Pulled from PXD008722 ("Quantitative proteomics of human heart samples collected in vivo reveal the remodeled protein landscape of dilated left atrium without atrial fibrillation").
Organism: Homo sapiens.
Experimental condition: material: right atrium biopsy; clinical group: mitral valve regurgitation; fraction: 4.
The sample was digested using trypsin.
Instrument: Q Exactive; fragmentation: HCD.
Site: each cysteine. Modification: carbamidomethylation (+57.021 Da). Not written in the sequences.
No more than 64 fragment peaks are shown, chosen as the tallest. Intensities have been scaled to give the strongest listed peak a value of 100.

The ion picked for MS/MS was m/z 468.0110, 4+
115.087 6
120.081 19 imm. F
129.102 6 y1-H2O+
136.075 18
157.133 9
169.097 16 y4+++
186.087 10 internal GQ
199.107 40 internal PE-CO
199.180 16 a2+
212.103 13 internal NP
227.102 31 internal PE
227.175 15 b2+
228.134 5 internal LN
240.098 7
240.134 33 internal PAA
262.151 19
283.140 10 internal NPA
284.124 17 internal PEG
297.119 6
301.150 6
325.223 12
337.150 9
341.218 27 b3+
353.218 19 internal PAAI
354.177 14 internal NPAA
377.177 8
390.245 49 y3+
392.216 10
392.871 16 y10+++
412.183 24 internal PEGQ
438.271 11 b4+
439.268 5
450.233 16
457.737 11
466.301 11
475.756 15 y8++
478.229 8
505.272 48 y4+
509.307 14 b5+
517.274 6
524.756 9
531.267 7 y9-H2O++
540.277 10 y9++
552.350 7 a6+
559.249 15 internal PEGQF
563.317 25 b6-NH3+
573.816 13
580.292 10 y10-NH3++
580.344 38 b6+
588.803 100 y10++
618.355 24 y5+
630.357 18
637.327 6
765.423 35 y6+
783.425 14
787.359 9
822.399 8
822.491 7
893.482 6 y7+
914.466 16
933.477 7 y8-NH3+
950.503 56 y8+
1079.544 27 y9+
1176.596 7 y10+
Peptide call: ILNPAAIPEGQFIDSRK [0.99]
Explained intensity: 76%
Bonds covered: 13 of 16
From protein: Myosin-7 (MYH7, P12883)
Location: 724-740